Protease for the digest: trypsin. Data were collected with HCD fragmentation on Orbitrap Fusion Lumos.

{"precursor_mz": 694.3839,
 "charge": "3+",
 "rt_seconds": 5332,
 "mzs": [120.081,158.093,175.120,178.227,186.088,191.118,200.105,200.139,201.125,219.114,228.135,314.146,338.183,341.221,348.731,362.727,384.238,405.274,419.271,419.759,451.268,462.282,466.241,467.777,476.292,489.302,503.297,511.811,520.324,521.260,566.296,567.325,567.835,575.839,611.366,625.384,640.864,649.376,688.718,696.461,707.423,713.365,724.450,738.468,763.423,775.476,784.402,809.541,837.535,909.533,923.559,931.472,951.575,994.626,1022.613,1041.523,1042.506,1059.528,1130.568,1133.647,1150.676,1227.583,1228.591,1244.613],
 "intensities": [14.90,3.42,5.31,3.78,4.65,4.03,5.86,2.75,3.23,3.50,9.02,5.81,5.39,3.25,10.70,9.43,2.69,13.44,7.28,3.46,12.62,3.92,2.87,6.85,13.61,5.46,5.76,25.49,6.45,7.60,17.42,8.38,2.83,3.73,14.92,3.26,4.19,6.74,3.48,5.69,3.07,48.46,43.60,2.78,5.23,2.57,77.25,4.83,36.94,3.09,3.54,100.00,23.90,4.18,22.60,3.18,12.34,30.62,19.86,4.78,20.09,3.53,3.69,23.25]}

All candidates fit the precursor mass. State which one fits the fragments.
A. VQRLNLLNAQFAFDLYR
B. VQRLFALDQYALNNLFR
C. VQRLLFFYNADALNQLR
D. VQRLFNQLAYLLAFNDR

A, namely VQRLNLLNAQFAFDLYR. For the b and y ions, the match counts are 25 for A, 3 for B, 3 for C and 3 for D.

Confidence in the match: very high
Fragment annotation:
* 120.081 = Imm-F
* 158.093 = y1-NH3
* 175.120 = y1
* 186.088 = internal NA
* 191.118 = internal FA-CO
* 200.105 = internal AQ
* 200.139 = a2
* 219.114 = internal FA
* 228.135 = b2
* 314.146 = internal NAQ
* 338.183 = y2
* 341.221 = internal LNL
* 362.727 = b6(2+)
* 384.238 = b3
* 419.271 = b7(2+)
* 451.268 = y3
* 466.241 = y7(2+)
* 467.777 = b8-NH3(2+)
* 476.292 = b8(2+)
* 503.297 = b9-NH3(2+)
* 511.811 = b9(2+)
* 521.260 = y8-H2O(2+)
* 566.296 = y4
* 567.325 = b10-NH3(2+)
* 575.839 = b10(2+)
* 611.366 = b5
* 640.864 = b11-NH3(2+)
* 649.376 = b11(2+)
* 707.423 = b6-NH3
* 713.365 = y5
* 724.450 = b6
* 784.402 = y6
* 809.541 = a7
* 837.535 = b7
* 931.472 = y7
* 951.575 = b8
* 994.626 = a9
* 1022.613 = b9
* 1041.523 = y8-H2O
* 1042.506 = y8-NH3
* 1059.528 = y8
* 1130.568 = y9
* 1133.647 = b10-NH3
* 1150.676 = b10
* 1227.583 = y10-NH3
* 1228.591 = y10-NH3 M+1
* 1244.613 = y10